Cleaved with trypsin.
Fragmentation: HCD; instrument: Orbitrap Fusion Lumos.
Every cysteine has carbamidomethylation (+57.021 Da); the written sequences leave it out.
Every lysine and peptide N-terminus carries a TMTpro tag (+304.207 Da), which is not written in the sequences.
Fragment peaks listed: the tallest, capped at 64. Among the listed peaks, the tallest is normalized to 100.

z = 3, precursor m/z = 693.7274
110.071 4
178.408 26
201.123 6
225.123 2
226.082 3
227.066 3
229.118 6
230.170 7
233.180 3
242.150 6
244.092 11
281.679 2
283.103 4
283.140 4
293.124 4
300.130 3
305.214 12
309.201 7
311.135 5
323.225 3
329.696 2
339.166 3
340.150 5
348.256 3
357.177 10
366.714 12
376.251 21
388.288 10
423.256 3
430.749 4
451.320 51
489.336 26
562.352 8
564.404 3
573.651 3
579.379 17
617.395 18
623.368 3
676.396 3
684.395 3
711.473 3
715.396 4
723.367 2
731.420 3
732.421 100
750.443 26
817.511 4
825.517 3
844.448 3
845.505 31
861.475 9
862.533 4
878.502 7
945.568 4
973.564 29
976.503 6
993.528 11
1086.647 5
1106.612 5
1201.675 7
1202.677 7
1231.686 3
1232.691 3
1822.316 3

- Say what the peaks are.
  201.123: int. DL-CO
229.118: int. DL
242.150: int. LQ
244.092: int. QD
281.679: y2-NH3^2
300.130: int. QGN
305.214: tag ion
348.256: a1
357.177: int. LQD
376.251: b1
451.320: y1
489.336: b2
562.352: y2-NH3
579.379: y2
617.395: b3
676.396: y3-NH3
715.396: b4-NH3
732.421: b4
750.443: y4
817.511: a5
845.505: b5
861.475: y5-NH3
878.502: y5
945.568: a6
973.564: b6
976.503: y6-NH3
993.528: y6
1086.647: b7
1106.612: y7
1201.675: b8
1202.677: b8 isotope

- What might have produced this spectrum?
  ALQDLQLDQGNQK (confidence 0.99)

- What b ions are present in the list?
  b1, b2, b3, b4, b5, b6, b7 and b8.

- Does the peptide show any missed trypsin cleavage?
  Zero.

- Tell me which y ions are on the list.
  y1, y2, y4, y5, y6 and y7.